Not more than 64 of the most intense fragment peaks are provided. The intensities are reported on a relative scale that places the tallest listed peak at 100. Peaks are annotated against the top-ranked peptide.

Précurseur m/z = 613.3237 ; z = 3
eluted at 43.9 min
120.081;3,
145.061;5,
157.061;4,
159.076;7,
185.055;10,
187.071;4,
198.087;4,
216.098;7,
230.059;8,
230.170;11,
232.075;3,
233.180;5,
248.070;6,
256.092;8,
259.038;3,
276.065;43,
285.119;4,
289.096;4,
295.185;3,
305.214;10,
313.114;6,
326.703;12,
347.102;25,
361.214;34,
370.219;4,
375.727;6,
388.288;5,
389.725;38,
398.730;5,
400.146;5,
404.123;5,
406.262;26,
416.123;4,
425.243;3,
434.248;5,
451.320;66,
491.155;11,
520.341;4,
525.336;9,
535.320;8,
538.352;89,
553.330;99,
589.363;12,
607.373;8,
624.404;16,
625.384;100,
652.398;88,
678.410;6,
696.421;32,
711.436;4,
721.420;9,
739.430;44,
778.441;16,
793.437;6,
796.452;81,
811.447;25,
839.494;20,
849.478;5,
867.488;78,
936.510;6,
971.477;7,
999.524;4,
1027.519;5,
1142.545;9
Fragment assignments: 451.320 y(1) +K(tmtpro) | 538.352 y(2) +S | 625.384 y(3) +S | 696.421 y(4) +A | 811.447 y(5) +D | 971.477 y(6) +C(cam) | 406.262 b(1) +(tmtpro)-T | 553.330 b(2) +F | 652.398 b(3) +V | 739.430 b(4) +S | 796.452 b(5) +G | 867.488 b(6) +A | 1027.519 b(7) +C(cam) | 1142.545 b(8) +D | 520.341 y(2)-H2O | 607.373 y(3)-H2O | 678.410 y(4)-H2O | 793.437 y(5)-H2O | 535.320 b(2)-H2O | 721.420 b(4)-H2O | 778.441 b(5)-H2O | 849.478 b(6)-H2O | 525.336 a(2) | 624.404 a(3) | 711.436 a(4) | 839.494 a(6) | 999.524 a(7) | 145.061 internal SG | 159.076 internal AS | 187.071 internal DA | 198.087 internal SGA-H2O | 216.098 internal SGA | 232.075 internal AC(cam) | 248.070 internal C(cam)D-CO | 276.065 internal C(cam)D | 289.096 internal GAC(cam) | 347.102 internal AC(cam)D | 404.123 internal GAC(cam)D | 120.081 imm F | 305.214 whole tag
Proposed sequence: (tmtpro)-TFVSGAC(cam)DASSK(tmtpro) (firm, 99%)
Modifications: a TMTpro tag on the N-terminus, carbamidomethylation on C7 and a TMTpro tag on K12; Formula: C66[13C]14H130N16[15N]4O26S; Monoisotopic mass: 1836.9537 Da; Mass error: -2.4 ppm; Bonds covered: 11 of 11; Protein match: Guanine nucleotide-binding protein subunit beta-4 (GNB4, Q9HAV0); Taxon: Homo sapiens; Order not shown by the fragments: none

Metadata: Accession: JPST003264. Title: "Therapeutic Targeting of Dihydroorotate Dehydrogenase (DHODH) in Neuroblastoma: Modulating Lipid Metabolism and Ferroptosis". Sample from Homo sapiens. Sample conditions: strain: SK-N-BE(2)C; material: cells; medium: DMEM with 10% fetal bovine serum; mixed conditions: Regorafenib vs DMSO vehicle, DHODH shRNA knockdown vs LacZ control; fraction: fraction 7. Enzyme used for proteolysis: trypsin. Precursors were fragmented using HCD; instrument: Orbitrap Fusion Lumos.